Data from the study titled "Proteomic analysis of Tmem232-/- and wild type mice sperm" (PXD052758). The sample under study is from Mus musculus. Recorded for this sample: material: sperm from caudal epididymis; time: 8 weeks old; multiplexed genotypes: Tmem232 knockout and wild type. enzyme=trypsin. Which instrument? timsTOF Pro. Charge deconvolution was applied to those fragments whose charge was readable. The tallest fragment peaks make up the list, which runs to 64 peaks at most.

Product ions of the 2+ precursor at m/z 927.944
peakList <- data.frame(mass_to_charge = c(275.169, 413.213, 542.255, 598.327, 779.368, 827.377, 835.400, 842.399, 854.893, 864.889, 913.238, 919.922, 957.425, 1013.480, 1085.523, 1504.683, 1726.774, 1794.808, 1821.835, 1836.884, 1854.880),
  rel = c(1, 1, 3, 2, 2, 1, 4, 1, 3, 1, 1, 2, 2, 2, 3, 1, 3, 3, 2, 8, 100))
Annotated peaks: y(3) +EHK (413.213), y(5) +GK (598.327), y(7) +ED (842.399), y(8) +D (957.425), y(9) +K (1085.523), y(14)^2 (835.400), b(5) (542.255), b(9) (1013.480), b(15)^2 (854.893), p (1854.880)
Peptide: ANIQDVEKDEDGKEHK
ID confidence: good, 90%
Runners-up: none close
Formula: C76H123N23O31; Monoisotopic mass: 1853.8755 Da; Share of listed intensity explained: 83%; Backbone bonds with an ion: 8 of 15; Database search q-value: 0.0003; Protein: High mobility group nucleosome-binding domain-containing protein 5 (Hmgn5, Q9JL35); Protein's organism: Mus musculus; Neutral mass: 1853.873 Da